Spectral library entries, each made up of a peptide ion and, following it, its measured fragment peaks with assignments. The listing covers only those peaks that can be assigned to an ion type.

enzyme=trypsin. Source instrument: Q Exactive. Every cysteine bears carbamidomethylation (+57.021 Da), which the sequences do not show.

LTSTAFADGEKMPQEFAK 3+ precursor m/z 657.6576
• 101.071 — 5 "Q immonium"
• 102.055 — 6 "E immonium"
• 104.053 — 26 "M immonium"
• 120.081 — 100 "F immonium"
• 129.103 — 72 "y1-H2O"
• 130.087 — 23 "y1-NH3"
• 147.113 — 22 "y1"
• 161.092 — 16 "int(TS-CO)"
• 171.077 — 39 "int(TS-H2O)"
• 173.092 — 6 "int(TA)"
• 187.072 — 5 "int(AD)"
• 187.144 — 66 "a2"
• 189.087 — 14 "int(TS)"
• 191.118 — 24 "int(AF-CO)"
• 197.129 — 17 "b2-H2O"
• 200.140 — 5 "y2-H2O"
• 215.140 — 23 "b2"
• 218.151 — 27 "y2"
• 219.113 — 22 "int(AF)"
• 226.118 — 18 "int(PQ)"
• 242.114 — 45 "int(STA-H2O)"
• 260.125 — 5 "int(STA)"
• 284.159 — 5 "b3-H2O"
• 355.160 — 15 "int(PQE)"
• 365.218 — 22 "y3"
• 476.250 — 5 "y4-H2O"
• 494.264 — 6 "y4"
• 502.230 — 8 "int(PQEF)"
• 573.269 — 5 "int(PQEFA)"
• 640.296 — 4 "y11^2"
• 675.830 — 6 "y12^2"
• 719.374 — 93 "y6"
• 749.351 — 5 "y13^2"
• 850.404 — 19 "y7"
• 878.902 — 4 "y16^2"
• 1164.568 — 7 "y10"
• 1350.631 — 9 "y12"
Confidence: almost certain

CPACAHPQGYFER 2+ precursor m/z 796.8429
• 112.087 — 2 "R-NH3 immonium"
• 120.081 — 3 "F immonium"
• 133.043 — 14 "a1"
• 175.119 — 17 "y1"
• 226.120 — 3 "int(PQ)"
• 230.096 — 4 "a2"
• 232.076 — 2 "int(AC)"
• 235.120 — 2 "int(HP)"
• 258.091 — 4 "b2"
• 283.141 — 3 "int(PQG)"
• 311.117 — 3 "b3-H2O"
• 329.129 — 34 "b3"
• 369.136 — 2 "int(CAH)"
• 400.167 — 3 "int(PACA)"
• 451.232 — 2 "y3"
• 489.160 — 5 "b4"
• 532.201 — 2 "a5"
• 537.224 — 3 "int(PACAH)"
• 560.194 — 4 "b5"
• 593.269 — 2 "int(PQGYF)"
• 632.783 — 3 "y10^2"
• 669.262 — 7 "a6"
• 671.314 — 4 "y5"
• 697.252 — 7 "b6"
• 799.375 — 3 "y6"
• 879.399 — 3 "y7-NH3"
• 896.427 — 100 "y7"
• 1033.489 — 15 "y8"
• 1104.526 — 17 "y9"
• 1264.557 — 9 "y10"
• 1432.633 — 8 "y12"
• 1592.672 — 5 "prec"
Confidence: almost certain

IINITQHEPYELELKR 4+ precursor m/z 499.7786
• 101.072 — 6 "Q immonium"
• 102.056 — 20 "E immonium"
• 110.072 — 44 "H immonium"
• 136.076 — 17 "Y immonium"
• 158.094 — 4 "y1-NH3"
• 175.119 — 63 "y1"
• 187.145 — 6 "int(IT-CO)"
• 199.181 — 81 "a2"
• 200.140 — 58 "y3-NH3^2"
• 215.140 — 9 "int(IT)"
• 227.176 — 11 "b2"
• 228.135 — 21 "int(IN)"
• 239.115 — 10 "int(HE-CO)"
• 249.100 — 14 "int(HE-H2O)"
• 267.109 — 25 "int(HE)"
• 286.188 — 6 "y2-NH3"
• 303.215 — 5 "y2"
• 367.174 — 13 "int(TQH)"
• 416.299 — 26 "y3"
• 496.215 — 11 "int(TQHE)"
• 545.343 — 26 "y4"
• 658.424 — 41 "y5"
• 787.460 — 33 "y6"
• 950.532 — 11 "y7"
• 1047.579 — 100 "y8"
• 1176.633 — 17 "y9"
Confidence: almost certain

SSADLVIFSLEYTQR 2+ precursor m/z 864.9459
• 101.071 — 3 "Q immonium"
• 102.055 — 3 "E immonium"
• 120.081 — 14 "F immonium"
• 136.076 — 9 "Y immonium"
• 147.077 — 8 "a2"
• 157.061 — 11 "b2-H2O"
• 159.077 — 3 "int(SA)"
• 173.128 — 2 "int(SL-CO)"
• 175.072 — 14 "b2"
• 175.119 — 20 "y1"
• 185.165 — 7 "int(LV-CO)"
• 201.124 — 14 "int(SL)"
• 213.160 — 4 "int(LV)"
• 215.140 — 2 "int(LE-CO)"
• 228.098 — 11 "b3-H2O"
• 229.119 — 4 "int(DL)"
• 233.167 — 4 "int(IF-CO)"
• 243.134 — 4 "int(LE)"
• 261.162 — 3 "int(IF)"
• 274.103 — 11 "int(SAD)"
• 300.156 — 5 "int(ADL)"
• 303.177 — 4 "y2"
• 328.187 — 5 "int(DLV)"
• 343.125 — 8 "b4-H2O"
• 361.136 — 29 "b4"
• 387.194 — 4 "y3-NH3"
• 404.225 — 4 "y3"
• 446.225 — 13 "a5"
• 456.211 — 12 "b5-H2O"
• 474.222 — 17 "b5"
• 567.293 — 19 "y4"
• 573.287 — 11 "b6"
• 696.333 — 13 "y5"
• 809.409 — 6 "y6"
• 896.451 — 40 "y7"
• 1043.514 — 79 "y8"
• 1156.606 — 100 "y9"
• 1255.651 — 26 "y10"
Confidence: almost certain

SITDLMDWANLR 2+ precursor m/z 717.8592
• 104.053 — 3 "M immonium"
• 158.093 — 4 "y1-NH3"
• 173.129 — 100 "a2"
• 175.119 — 16 "y1"
• 183.114 — 2 "b2-H2O"
• 189.087 — 3 "int(TD-CO)"
• 200.140 — 2 "int(NL-CO)"
• 201.124 — 33 "b2"
• 215.140 — 2 "int(IT)"
• 217.082 — 14 "int(TD)"
• 228.135 — 2 "int(NL)"
• 229.118 — 2 "int(DL)"
• 271.176 — 3 "y2-NH3"
• 274.119 — 1 "int(DW-CO)"
• 284.161 — 2 "b3-H2O"
• 288.204 — 4 "y2"
• 302.113 — 2 "int(DW)"
• 302.171 — 4 "b3"
• 330.167 — 9 "int(ITD)"
• 360.160 — 2 "int(DLM)"
• 372.168 — 2 "int(WAN)"
• 385.218 — 4 "y3-NH3"
• 399.188 — 6 "b4-H2O"
• 402.247 — 3 "y3"
• 417.199 — 4 "b4"
• 456.254 — 1 "y4-NH3"
• 473.285 — 10 "y4"
• 642.342 — 2 "y5-NH3"
• 659.364 — 59 "y5"
• 757.368 — 1 "y6-NH3"
• 774.390 — 29 "y6"
• 905.435 — 34 "y7"
• 1018.521 — 19 "y8"
• 1133.536 — 15 "y9"
• 1234.587 — 23 "y10"
Confidence: almost certain